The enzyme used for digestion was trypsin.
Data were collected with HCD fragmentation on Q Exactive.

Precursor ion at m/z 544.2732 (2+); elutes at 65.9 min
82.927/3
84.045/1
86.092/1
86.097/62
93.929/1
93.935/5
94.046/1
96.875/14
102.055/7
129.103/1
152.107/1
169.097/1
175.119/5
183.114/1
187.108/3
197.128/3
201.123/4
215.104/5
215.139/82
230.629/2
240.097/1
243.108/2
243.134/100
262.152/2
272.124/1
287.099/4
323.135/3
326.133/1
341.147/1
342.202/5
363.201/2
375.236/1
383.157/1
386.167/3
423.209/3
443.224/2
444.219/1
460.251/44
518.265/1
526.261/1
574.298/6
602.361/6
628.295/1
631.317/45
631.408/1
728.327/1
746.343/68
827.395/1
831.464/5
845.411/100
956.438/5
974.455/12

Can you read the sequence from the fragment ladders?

The precursor is at m/z 544.2732, its charge is 2+, and its neutral mass is 1086.532 Da.

y series (read from the C-terminus; start 19.018, water plus a proton):
y1 175.119: +156.101 = R
y3 363.201: +188.082 = a gap that could be S + T
y4 460.251: +97.050 = P
y5 574.298: +114.047 = N
y6 631.317: +57.019 = G
y7 746.343: +115.026 = D
y8 845.411: +99.068 = V
y9 974.455: +129.044 = E
Taking the last y ion from MH+ leaves 113.08 = L/I

b series, read from the N-terminus, starting from a proton (1.007):
b2 243.134: +242.127 = a gap that could be E + L/I, or K + N
b3 342.202: +99.068 = V
b ion 628.295: +286.093 = residues not identified by this step

Result: LEVDGNP[188.082]R, incomplete where a mass is shown. Read L as L or I.

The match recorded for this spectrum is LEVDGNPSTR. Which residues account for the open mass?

The gap of 188.082 is ST, calculated 188.080.
Peptide mass: 1086.531 Da (calculated).

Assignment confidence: 99%
Identified fragments: 175.12 (y1), 363.20 (y3), 460.25 (y4), 574.30 (y5), 631.32 (y6), 746.34 (y7), 845.41 (y8), 423.21 (y8(2+)), 974.46 (y9), 243.13 (b2), 342.20 (b3), 628.30 (b6), 443.22 (y4-17), 728.33 (y7-18), 827.40 (y8-18), 956.44 (y9-18), 215.14 (a2), 187.11 (int(VD-28)), 215.10 (int(VD)), 272.12 (int(VDG)), 287.10 (int(DGN)), 386.17 (int(VDGN)), 84.05 (immonium E-18), 86.10 (immonium L/I), 102.06 (immonium E)